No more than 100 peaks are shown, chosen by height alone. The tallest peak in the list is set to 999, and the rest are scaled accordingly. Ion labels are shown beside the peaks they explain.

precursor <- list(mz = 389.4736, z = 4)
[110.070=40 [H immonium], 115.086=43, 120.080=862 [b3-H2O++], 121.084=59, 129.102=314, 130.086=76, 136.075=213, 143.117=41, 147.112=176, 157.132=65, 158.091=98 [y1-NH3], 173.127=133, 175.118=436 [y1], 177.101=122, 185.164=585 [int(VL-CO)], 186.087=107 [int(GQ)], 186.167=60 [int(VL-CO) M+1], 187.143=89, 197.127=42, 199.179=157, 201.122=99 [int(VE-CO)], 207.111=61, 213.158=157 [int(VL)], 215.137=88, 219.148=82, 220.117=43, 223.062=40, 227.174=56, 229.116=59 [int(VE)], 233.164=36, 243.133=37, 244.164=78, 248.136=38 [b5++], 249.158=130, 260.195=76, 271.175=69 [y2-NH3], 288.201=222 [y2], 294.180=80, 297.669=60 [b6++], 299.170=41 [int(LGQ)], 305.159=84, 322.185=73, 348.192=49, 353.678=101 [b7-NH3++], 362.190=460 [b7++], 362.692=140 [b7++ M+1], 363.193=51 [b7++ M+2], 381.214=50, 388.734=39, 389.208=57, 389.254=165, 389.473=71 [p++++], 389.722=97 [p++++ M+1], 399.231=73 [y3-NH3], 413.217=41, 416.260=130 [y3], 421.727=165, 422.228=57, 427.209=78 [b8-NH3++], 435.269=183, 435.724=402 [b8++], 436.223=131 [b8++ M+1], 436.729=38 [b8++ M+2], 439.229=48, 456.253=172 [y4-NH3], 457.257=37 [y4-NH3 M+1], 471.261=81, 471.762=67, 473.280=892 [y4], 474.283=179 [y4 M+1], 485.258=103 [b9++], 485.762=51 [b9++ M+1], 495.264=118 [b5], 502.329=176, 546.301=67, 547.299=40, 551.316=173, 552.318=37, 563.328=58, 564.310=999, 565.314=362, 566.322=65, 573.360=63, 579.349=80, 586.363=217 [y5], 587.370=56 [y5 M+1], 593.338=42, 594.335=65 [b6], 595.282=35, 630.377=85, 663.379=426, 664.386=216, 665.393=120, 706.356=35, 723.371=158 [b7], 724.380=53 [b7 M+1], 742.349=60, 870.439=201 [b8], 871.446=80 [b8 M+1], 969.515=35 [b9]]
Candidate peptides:
* KAGTHVEFVLGQIR (0.99)
Modifications: none; Theoretical neutral mass: 1553.8678 Da; Error: -1.6 ppm; Matched intensity: 52%; Backbone bonds with an ion: 9 of 13; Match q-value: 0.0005; Measured neutral mass: 1553.865 Da

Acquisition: The proteins underwent trypsin digestion. Fragmentation by HCD; spectra measured on Q Exactive Plus.